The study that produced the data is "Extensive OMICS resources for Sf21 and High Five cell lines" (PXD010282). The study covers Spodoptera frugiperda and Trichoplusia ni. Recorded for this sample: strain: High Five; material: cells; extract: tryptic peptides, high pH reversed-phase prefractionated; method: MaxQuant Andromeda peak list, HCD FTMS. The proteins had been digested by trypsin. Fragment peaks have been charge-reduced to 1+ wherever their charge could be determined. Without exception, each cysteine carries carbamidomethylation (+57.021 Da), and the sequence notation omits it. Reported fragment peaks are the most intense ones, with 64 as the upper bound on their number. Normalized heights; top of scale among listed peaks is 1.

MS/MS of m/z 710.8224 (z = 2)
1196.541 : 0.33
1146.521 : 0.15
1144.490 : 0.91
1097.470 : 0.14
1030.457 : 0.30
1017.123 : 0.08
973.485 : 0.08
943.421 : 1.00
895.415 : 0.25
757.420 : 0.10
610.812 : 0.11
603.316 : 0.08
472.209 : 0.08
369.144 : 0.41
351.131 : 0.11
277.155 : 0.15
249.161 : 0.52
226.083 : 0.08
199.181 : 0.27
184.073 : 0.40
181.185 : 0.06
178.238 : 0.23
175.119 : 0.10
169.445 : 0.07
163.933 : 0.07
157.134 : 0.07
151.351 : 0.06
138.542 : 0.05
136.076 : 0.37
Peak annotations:
mz,ion
175.119,y1 +R
943.421,y7
472.209,y7++
1030.457,y8 +S
1144.490,y9 +N
277.155,b2 +LY
249.161,a2
136.076,Y immonium
Top candidate: LYNSPETDYYR
Conf.: probable
Elemental formula: C64H89N15O22
Monoisotopic mass: 1419.6307 Da
Cleavages seen: 4 of 10
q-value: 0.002
Stretches of unproven order: L1-Y2, P5-Y10